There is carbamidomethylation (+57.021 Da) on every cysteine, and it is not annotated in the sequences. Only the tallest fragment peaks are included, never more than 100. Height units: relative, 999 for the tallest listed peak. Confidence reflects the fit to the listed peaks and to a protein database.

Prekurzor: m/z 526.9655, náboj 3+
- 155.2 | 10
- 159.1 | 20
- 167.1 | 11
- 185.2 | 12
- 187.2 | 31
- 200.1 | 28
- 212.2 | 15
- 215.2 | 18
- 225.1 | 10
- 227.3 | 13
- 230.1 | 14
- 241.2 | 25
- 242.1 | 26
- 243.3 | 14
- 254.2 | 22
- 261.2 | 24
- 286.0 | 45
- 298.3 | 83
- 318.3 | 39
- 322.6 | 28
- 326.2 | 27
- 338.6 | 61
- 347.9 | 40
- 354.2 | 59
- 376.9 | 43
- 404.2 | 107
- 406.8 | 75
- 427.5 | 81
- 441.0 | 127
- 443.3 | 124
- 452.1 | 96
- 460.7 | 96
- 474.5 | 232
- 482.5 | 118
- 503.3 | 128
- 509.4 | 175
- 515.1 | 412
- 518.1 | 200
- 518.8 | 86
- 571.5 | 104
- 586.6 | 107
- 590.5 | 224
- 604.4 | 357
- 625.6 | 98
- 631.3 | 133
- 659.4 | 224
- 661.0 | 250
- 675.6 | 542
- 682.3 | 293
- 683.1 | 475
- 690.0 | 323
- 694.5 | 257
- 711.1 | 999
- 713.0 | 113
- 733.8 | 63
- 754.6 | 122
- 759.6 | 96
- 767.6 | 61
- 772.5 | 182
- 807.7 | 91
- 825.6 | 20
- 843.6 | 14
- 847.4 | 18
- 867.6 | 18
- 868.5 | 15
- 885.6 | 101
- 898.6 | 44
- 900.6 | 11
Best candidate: K[+8.0142]DANASVILNNLYK[+8.0142]
Assignment confidence: firm, 99%
Elemental formula: C57[13C]12H115N15[15N]4O22
Monoisotopic mass: 1577.8748 Da
Mass error: -0.1 ppm
Bond coverage: 6 of 13
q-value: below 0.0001
Observed mass: 1577.875 Da
Annotation:
m/z 298.3: b6^2+
m/z 318.3: y2
m/z 347.9: b7^2+
m/z 404.2: b8^2+
m/z 443.3: y7^2+
m/z 460.7: b9^2+
m/z 518.1: b10^2+
m/z 631.3: b12^2+
m/z 659.4: y5
m/z 694.5: b7
m/z 713.0: b13^2+ or y13-H2O^2+
m/z 772.5: y6
m/z 807.7: b8
m/z 885.6: y7

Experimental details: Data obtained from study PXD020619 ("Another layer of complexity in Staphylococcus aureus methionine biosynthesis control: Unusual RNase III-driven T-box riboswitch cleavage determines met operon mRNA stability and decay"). The origin of the sample is Staphylococcus aureus subsp. aureus str. Newman. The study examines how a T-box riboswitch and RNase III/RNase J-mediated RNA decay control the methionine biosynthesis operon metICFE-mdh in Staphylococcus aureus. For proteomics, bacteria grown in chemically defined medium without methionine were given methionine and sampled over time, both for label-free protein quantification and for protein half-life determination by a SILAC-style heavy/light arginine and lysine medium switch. Sample details: strain: Newman; material: cells; medium: chemically defined medium without methionine; treatment: methionine addition after methionine deprivation; dose: 10 mM methionine. Proteins were subjected to digestion with trypsin. MS2 resolution: low (0.5 m/z tolerance).